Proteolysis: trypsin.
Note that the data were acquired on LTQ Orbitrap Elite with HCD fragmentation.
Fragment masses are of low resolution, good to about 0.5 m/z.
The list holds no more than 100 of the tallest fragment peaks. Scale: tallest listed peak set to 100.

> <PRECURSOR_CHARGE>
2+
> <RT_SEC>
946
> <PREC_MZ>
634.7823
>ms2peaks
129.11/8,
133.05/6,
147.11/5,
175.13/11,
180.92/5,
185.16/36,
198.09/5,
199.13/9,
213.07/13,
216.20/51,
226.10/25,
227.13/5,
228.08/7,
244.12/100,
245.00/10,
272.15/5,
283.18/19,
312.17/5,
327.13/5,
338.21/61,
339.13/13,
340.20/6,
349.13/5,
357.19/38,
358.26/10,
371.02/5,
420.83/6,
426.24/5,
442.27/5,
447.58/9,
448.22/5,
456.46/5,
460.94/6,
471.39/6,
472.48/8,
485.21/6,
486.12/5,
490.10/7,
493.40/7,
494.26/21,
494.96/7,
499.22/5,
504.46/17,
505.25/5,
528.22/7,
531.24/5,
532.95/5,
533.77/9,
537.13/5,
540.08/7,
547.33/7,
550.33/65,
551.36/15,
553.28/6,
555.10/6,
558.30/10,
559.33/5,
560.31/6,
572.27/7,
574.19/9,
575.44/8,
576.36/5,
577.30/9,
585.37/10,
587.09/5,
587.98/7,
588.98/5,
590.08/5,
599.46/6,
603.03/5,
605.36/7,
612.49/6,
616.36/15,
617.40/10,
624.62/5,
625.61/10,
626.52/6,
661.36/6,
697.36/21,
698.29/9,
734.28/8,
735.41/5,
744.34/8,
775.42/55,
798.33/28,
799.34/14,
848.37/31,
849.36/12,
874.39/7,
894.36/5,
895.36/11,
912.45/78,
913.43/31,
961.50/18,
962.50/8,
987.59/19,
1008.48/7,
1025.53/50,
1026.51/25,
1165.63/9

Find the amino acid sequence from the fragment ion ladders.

The 2+ precursor at m/z 634.7823 corresponds to a neutral mass of 1267.550 Da.

y series from the C-terminal end, starting value H2O + H+ (19.018):
y1 175.13: +156.11 = R
y2 338.21: +163.08 = Y
y4 550.33: +212.12 = perhaps D + P, or L/I + V (order unknown)
y5 697.36: +147.03 = maybe F, or M(+15.99)
y6 798.33: +100.97 = T
y7 912.45: +114.12 = N
y8 1025.53: +113.08 = L/I
Spacing between the final y ion and MH+: 243.03 = perhaps D + K/Q, or E + N, or G + W, or R + S (order unknown)

From a start of one proton (1.007), the b ions read from the N-terminal end:
b2 244.12: +243.11 = perhaps D + K/Q, or E + N, or G + W, or R + S (order unknown)
b3 357.19: +113.07 = L/I
b4 471.39: +114.20 = N
b5 572.27: +100.88 = T

So far the sequence reads [243.11 Da]LNT[147.03 Da][212.12 Da]YR, with masses in place of the unread parts. L = Leu or Ile.

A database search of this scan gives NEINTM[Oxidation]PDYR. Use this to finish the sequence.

NE accounts for the 243.11 gap (calc. 243.086).
M[Oxidation] accounts for the 147.03 gap (calc. 147.035).
PD accounts for the 212.12 gap (calc. 212.080).
The peptide's calculated mass is 1267.550 Da.

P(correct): 99%
Assignments:
mz,ion
175.13,y1
338.21,y2
550.33,y4
697.36,y5
798.33,y6
912.45,y7
1025.53,y8
244.12,b2
357.19,b3
471.39,b4
572.27,b5
894.36,y7-H2O
895.36,y7-NH3
1008.48,y8-NH3
504.46,y8-H2O(2+)
226.10,b2-H2O
216.20,a2
358.26,b3 iso1
551.36,y4 iso1
698.29,y5 iso1
913.43,y7 iso1
1026.51,y8 iso1